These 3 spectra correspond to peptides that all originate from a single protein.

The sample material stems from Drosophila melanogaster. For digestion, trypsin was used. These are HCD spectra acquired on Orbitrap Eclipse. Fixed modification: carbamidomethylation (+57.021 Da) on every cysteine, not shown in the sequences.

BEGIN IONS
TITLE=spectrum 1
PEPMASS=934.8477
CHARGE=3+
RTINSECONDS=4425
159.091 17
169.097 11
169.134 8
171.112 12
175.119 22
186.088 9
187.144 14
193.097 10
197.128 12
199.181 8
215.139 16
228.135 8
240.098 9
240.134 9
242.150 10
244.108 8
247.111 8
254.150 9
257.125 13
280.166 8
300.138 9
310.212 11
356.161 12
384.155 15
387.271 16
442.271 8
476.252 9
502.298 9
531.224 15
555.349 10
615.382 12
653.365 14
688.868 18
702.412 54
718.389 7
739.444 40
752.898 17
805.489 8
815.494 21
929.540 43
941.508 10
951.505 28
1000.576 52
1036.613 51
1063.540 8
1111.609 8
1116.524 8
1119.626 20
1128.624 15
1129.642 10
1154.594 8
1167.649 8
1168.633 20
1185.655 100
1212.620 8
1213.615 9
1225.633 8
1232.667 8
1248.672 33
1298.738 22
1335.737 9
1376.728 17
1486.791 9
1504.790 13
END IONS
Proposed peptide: ITLNLLHQWEQQLGQANISIDIVR
Certainty: very high
Other possibilities: none
Ion assignments: 1185.655: y11, 702.412: y6, 1000.576: y9, 929.540: y8, 1248.672: b10, 1298.738: y12, 175.119: y1, 815.494: y7, 1119.626: b9, 1168.633: y11-NH3, 688.868: b11^2+, 1376.728: b11, 159.091: imm. W, 752.898: b12^2+, 387.271: y3, 215.139: b2, 187.144: a2, 1504.790: b12, 257.125: internal QQ, 615.382: y5, 197.128: b2-H2O, 171.112: internal LG, 310.212: b3-H2O, 242.150: internal QL, 555.349: b5, 502.298: y4, 186.088: internal GQ, 228.135: internal LN, 1167.649: y11-H2O, 805.489: b7, 1111.609: y10-NH3

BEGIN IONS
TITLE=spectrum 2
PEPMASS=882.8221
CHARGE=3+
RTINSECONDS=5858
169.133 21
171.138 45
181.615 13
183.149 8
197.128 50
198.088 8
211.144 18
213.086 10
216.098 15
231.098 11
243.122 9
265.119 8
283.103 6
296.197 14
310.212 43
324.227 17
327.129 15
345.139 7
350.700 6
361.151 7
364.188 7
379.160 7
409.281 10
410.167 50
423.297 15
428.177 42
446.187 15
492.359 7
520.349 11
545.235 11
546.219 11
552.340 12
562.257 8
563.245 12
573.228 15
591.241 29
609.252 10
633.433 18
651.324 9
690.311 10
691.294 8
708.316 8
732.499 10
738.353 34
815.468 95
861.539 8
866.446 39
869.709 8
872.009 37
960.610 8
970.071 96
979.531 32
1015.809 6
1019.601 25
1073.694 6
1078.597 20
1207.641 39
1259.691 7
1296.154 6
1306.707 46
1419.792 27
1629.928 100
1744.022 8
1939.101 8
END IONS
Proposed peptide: ETNTYVPVLPLIVEVLKSNTFNR
Certainty: very high
Other possibilities: none
Ion assignments: 1629.928: y14, 970.071: y17^2+, 815.468: y14^2+, 197.128: internal VP, 1306.707: y11, 310.212: internal PVL, 428.177: b4-H2O, 866.446: y7, 1207.641: y10, 872.009: y15^2+, 738.353: y6, 979.531: y8, 591.241: b5-H2O, 1419.792: y12, 1019.601: y18^2+, 169.133: internal VP-CO, 1078.597: y9, 633.433: internal PVLPLI, 211.144: internal LP, 324.227: internal LPL, 216.098: internal TN, 327.129: b3-H2O, 446.187: b4, 423.297: internal VLPL, 296.197: internal VPV, 552.340: internal PLIVE, 231.098: b2, 520.349: internal PVLPL, 213.086: b2-H2O, 609.252: b5, 690.311: b6-H2O, 409.281: internal VPVL, 651.324: y5, 183.149: internal LP-CO, 708.316: b6, 265.119: internal TY, 198.088: internal TN-H2O, 691.294: b6-NH3, 379.160: internal NTY, 361.151: internal NTY-H2O, 364.188: internal TYV, 345.139: b3

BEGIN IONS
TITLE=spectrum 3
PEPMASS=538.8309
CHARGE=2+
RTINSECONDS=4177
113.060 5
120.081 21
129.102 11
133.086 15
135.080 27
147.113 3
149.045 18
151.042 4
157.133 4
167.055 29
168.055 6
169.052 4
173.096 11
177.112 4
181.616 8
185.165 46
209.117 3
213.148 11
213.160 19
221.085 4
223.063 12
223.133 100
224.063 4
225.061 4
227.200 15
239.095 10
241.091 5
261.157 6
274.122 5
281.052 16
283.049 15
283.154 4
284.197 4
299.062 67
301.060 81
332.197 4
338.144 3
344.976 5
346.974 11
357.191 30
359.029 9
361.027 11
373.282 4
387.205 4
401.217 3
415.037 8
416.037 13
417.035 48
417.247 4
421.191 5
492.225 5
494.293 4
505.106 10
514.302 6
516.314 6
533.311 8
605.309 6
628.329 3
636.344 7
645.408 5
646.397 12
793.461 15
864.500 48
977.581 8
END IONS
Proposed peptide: VLAFLCILK
Certainty: very high
Other possibilities: none
Ion assignments: 864.500: y7, 185.165: a2, 120.081: imm. F, 213.160: b2, 793.461: y6, 646.397: y5, 129.102: y1-H2O, 977.581: y8, 533.311: y4, 492.225: internal AFLC, 421.191: internal FLC, 387.205: internal LCI, 373.282: y3, 284.197: b3, 332.197: internal LAF, 147.113: y1

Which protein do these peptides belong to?
Nucleolar complex protein 2 (Noc2, Q9VIF0).

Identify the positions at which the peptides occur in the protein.
ITLNLLHQWEQQLGQANISIDIVR (164-187), VLAFLCILK (328-336), ETNTYVPVLPLIVEVLKSNTFNR (485-507).

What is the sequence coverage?
7%, that is 56 of 766 residues.